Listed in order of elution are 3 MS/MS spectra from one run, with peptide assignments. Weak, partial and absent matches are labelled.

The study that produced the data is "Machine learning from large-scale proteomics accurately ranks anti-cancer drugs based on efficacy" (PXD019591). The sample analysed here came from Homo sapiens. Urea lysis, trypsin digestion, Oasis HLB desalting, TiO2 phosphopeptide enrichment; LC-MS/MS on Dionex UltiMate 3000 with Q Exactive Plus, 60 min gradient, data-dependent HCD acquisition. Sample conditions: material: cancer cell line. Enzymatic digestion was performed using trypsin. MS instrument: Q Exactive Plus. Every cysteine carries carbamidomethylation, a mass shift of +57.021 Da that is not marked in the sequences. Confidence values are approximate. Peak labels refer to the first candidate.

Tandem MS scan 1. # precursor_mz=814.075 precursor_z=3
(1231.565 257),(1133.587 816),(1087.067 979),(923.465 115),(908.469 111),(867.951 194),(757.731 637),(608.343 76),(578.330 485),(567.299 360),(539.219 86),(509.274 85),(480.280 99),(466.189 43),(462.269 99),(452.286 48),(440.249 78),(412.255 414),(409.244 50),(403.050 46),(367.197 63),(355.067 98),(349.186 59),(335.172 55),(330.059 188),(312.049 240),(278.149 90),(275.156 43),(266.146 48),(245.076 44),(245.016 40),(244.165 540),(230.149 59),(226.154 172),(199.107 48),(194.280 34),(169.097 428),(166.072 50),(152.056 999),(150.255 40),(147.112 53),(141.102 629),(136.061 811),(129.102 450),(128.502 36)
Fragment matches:
147.112  y1
244.165  y2
412.255  y4
1231.565  y12
169.097  b2
266.146  b3
367.197  b4
480.280  b5
608.343  b6
129.102  y1-18
226.154  y2-18
578.330  y6-98
1133.587  y12-98
567.299  y12-98^2
867.951  y18-98^2
349.186  b4-18
462.269  b5-18
141.102  a2
452.286  a5
199.107  int(PT)
230.149  int(TK)
409.244  int(PPTL)
440.249  int(PTLQ)
First choice: APPTLQAETATKPQATSAPS(ph)PAPK
Confidence in the match: 80%
Also possible: anything else 20%

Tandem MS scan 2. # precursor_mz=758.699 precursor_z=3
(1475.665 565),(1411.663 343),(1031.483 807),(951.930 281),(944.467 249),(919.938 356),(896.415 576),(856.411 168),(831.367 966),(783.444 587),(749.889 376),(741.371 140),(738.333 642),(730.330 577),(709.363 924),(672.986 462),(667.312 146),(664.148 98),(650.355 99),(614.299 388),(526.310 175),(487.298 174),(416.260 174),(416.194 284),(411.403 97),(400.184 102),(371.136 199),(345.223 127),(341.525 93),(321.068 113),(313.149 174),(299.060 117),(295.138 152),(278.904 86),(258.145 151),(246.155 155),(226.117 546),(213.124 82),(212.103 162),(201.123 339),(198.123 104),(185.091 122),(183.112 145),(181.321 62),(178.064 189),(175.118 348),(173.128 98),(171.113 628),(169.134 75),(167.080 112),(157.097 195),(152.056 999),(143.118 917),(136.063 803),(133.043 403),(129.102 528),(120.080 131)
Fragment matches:
175.118  y1
246.155  y2
345.223  y3
416.260  y4
487.298  y5
730.330  y6
831.367  y7
416.194  y7^2
944.467  y8
1031.483  y9
1475.665  y13
738.333  y13^2
896.415  y16^2
672.986  y18^3
171.113  b2
258.145  b3
1411.663  y13-64
951.930  y17-17^2
143.118  a2
157.097  int(SP-28)
167.080  int(SP-18)
173.128  int(SI-28)
183.112  int(SI-18)
185.091  int(SP)
198.123  int(PQ-28)
201.123  int(SI)
226.117  int(PQ)
295.138  int(SPQ-18)
313.149  int(SPQ)
400.184  int(SPQS)
First choice: AVSPQSTKPM(ox)AESITY(ph)AAVAR
Confidence in the match: 99%

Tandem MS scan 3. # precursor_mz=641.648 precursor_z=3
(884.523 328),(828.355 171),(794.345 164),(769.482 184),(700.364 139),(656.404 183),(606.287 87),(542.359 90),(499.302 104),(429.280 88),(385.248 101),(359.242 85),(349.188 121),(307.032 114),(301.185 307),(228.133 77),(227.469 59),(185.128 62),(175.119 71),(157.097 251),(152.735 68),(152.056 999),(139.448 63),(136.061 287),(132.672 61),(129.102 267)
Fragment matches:
301.185  y3
429.280  y4
542.359  y5
656.404  y6
769.482  y7
385.248  y7^2
884.523  y8
499.302  y9^2
129.102  y1-18
700.364  y13-98^2
828.355  b8-98
157.097  a2
228.133  int(LN)
First choice: SPQISMS(ph)DIDLNLKGPK
Confidence in the match: 45%
Also possible: SPQIS(ph)MSDIDLNLKGPK 40%; S(ph)PQISMSDIDLNLKGPK 10%